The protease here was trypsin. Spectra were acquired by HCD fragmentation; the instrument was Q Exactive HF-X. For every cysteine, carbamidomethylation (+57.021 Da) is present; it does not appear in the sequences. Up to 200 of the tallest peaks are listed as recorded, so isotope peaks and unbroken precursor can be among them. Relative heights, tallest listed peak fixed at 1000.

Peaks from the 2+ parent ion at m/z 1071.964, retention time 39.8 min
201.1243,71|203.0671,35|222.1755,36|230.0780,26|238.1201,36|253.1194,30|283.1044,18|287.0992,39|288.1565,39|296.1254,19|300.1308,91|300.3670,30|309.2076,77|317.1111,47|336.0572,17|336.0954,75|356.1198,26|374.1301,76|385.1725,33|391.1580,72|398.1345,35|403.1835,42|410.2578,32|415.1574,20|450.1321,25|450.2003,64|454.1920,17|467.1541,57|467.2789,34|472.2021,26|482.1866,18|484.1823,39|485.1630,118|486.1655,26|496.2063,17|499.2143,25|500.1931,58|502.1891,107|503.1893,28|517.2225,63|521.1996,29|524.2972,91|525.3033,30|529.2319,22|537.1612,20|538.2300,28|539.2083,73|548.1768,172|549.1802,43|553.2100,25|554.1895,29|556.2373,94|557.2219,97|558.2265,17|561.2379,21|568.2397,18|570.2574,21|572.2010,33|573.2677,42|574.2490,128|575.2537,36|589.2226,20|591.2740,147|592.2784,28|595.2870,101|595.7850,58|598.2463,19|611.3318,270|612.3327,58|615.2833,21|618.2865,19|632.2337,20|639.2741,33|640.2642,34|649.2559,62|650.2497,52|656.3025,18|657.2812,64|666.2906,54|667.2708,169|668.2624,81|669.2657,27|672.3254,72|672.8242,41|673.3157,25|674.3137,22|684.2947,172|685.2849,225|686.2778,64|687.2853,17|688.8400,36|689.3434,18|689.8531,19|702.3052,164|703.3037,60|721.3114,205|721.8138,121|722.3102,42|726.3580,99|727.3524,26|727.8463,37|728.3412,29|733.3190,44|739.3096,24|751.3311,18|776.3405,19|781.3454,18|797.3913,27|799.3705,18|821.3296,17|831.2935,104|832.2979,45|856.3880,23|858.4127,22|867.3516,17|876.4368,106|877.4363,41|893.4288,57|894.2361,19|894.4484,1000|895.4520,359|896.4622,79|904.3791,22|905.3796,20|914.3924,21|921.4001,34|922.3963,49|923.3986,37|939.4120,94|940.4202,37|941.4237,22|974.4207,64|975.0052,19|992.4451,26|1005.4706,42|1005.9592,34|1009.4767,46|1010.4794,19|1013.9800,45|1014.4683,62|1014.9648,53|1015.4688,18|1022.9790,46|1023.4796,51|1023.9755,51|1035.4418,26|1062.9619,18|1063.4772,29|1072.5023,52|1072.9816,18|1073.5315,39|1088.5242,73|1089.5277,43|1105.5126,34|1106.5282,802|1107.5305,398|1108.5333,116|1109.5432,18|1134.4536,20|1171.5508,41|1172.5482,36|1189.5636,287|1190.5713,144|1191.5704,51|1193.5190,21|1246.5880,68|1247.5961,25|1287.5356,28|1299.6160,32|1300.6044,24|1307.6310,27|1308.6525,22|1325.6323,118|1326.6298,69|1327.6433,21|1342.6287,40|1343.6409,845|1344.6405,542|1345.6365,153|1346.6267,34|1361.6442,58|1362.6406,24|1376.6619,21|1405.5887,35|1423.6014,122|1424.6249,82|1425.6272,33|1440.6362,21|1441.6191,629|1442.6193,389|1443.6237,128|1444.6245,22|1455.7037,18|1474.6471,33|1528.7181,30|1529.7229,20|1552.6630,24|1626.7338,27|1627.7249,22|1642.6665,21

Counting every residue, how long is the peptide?
22 amino acid residues.

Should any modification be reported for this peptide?
Yes - phosphorylation on T10 and a SILAC label on K22.

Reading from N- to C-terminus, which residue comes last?
Lysine (K).

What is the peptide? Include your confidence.
SLSDNGQPGT[Phospho]PDPADSGGTSAK[Label:2H(4)] (confidence 99%)

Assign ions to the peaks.
y2+: 222.1755
y3+: 309.2076
y4+: 410.2578
y5+: 467.2789
y6+: 524.2972
y7+: 611.3318
y8+: 726.3580
y9+: 797.3913
y10+: 894.4484
y11+: 1009.4767
y12+: 1106.5282
y13+: 1287.5356
y15+: 1441.6191
y15++: 721.3114
b2+: 201.1243
b3+: 288.1565
b4+: 403.1835
b5+: 517.2225
b6+: 574.2490
b7+: 702.3052
b9+: 856.3880
b11+: 1134.4536
y10-H2O+: 876.4368
y11-NH3+: 992.4451
y12-H2O+: 1088.5242
y13-H3PO4+: 1189.5636
y13-H3PO4++: 595.2870
y14-H3PO4+: 1246.5880
y15-H3PO4+: 1343.6409
y15-H2O+: 1423.6014
y15-H3PO4++: 672.3254
y16-NH3+: 1552.6630
y16-H2O++: 776.3405
y17-H3PO4+: 1528.7181
b4-H2O+: 385.1725
b5-H2O+: 499.2143
b6-H2O+: 556.2373
b6-NH3+: 557.2219
b7-H2O+: 684.2947
b7-NH3+: 685.2849
b8-H2O+: 781.3454
b10-H3PO4+: 939.4120
a7+: 674.3137
precursor-H3PO4++: 1022.9790
precursor-H2O++: 1062.9619
int SD: 203.0671
int DN: 230.0780
int DNG: 287.0992
int NGQ: 300.1308
int SDN: 317.1111
int PGT[Phospho]: 336.0954
int SDNG: 374.1301
int DNGQ: 415.1574
int PDPAD: 496.2063
int PGT[Phospho]PD: 548.1768
y6+ 13C: 525.3033
int PGT[Phospho]PD 13C: 549.1802
b6-NH3+ 13C: 558.2265
b6+ 13C: 575.2537
y13-H3PO4++ 13C: 595.7850
y7+ 13C: 612.3327
y15-H3PO4++ 13C: 672.8242
b7+ 13C: 703.3037
y15++ 13C: 721.8138
y15++ 13C2: 722.3102
y10-H2O+ 13C: 877.4363
y10+ 13C: 895.4520
y10+ 13C2: 896.4622
b10-H3PO4+ 13C: 940.4202
b10-H3PO4+ 13C2: 941.4237
y11+ 13C: 1010.4794
precursor-H3PO4++ 13C: 1023.4796
precursor-H3PO4++ 13C2: 1023.9755
y12-H2O+ 13C: 1089.5277
y12+ 13C: 1107.5305
y12+ 13C2: 1108.5333
y12+ 13C3: 1109.5432
y13-H3PO4+ 13C: 1190.5713
y13-H3PO4+ 13C2: 1191.5704
y14-H3PO4+ 13C: 1247.5961
y15-H3PO4+ 13C: 1344.6405
y15-H3PO4+ 13C2: 1345.6365
y15+ 13C: 1442.6193
y15+ 13C2: 1443.6237
y15+ 13C3: 1444.6245
y17-H3PO4+ 13C: 1529.7229

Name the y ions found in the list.
y2, y3, y4, y5, y6, y7, y8, y9, y10, y11, y12, y13 and y15.